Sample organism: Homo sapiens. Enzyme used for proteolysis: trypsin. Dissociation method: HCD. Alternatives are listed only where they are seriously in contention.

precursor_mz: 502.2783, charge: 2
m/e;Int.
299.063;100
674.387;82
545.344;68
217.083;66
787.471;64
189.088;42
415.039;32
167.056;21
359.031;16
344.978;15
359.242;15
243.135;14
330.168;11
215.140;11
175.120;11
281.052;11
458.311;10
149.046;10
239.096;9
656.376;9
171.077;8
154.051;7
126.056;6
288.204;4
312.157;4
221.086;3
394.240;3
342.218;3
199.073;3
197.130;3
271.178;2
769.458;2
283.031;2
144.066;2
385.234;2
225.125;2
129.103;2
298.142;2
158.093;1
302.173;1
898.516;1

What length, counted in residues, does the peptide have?
It has 9 residues.

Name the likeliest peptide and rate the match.
SEIQ(deam)SVALR
P(correct): 99%

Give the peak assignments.
175.12: y1 | 288.20: y2 | 359.24: y3 | 458.31: y4 | 545.34: y5 | 674.39: y6 | 787.47: y7 | 394.24: y7^2 | 217.08: b2 | 330.17: b3 | 158.09: y1-17 | 271.18: y2-17 | 342.22: y3-17 | 656.38: y6-18 | 769.46: y7-18 | 385.23: y7-18^2 | 199.07: b2-18 | 312.16: b3-18 | 189.09: a2 | 302.17: a3 | 215.14: int(EI-28) | 225.13: int(EI-18) | 243.14: int(EI)

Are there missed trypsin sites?
None present.

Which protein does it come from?
tRNA (32-2'-O)-methyltransferase regulator THADA (THADA, Q6YHU6), residues 1647 to 1655.